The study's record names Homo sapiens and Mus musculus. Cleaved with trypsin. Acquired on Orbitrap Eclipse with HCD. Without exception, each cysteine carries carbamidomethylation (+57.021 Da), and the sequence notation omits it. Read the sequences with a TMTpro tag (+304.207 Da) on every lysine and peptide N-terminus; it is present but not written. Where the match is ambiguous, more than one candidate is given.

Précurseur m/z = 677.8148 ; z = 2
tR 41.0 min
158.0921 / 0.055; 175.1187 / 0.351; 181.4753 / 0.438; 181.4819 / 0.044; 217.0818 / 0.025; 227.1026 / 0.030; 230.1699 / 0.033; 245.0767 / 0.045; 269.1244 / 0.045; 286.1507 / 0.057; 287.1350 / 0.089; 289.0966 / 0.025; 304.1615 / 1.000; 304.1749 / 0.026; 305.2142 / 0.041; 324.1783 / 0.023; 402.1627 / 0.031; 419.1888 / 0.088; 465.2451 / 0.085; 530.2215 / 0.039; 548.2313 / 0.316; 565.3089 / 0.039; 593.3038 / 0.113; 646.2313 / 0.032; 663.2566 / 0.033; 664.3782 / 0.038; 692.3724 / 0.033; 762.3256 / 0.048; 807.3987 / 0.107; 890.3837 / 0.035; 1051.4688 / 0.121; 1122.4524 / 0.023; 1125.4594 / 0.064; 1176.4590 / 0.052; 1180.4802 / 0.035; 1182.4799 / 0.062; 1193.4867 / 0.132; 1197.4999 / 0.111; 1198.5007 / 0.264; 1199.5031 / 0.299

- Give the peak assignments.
  y1 +R 175.1187, y2 +E 304.1615, y3 +N[+0.9840] 419.1888, y4 +E 548.2313, y5 +D 663.2566, y6 +V 762.3256, y7 +Q 890.3837, b1 +C 465.2451, b2 +Q 593.3038, b3 +V 692.3724, b4 +D 807.3987, b6 +EN[+0.9840] 1051.4688, y1-NH3 158.0921, y2-H2O 286.1507, y2-NH3 287.1350, y3-NH3 402.1627, y4-H2O 530.2215, y5-NH3 646.2313, a2 565.3089, a3 664.3782, int(DE-CO) 217.0818, int(DE) 245.0767, cleaved tag 305.2142

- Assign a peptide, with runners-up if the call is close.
  CQVDEN[+0.9840]ER
Confidence: firm, 99%

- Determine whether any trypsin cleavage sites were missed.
  Zero missed sites.

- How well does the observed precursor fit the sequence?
  Error -0.4 ppm vs. calculated m/z 677.8150.

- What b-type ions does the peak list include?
  b1, b2, b3, b4 and b6.

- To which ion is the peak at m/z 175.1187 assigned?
  The ion observed at m/z 175.1187 is y1. It represents the last residue (R), charge 1+.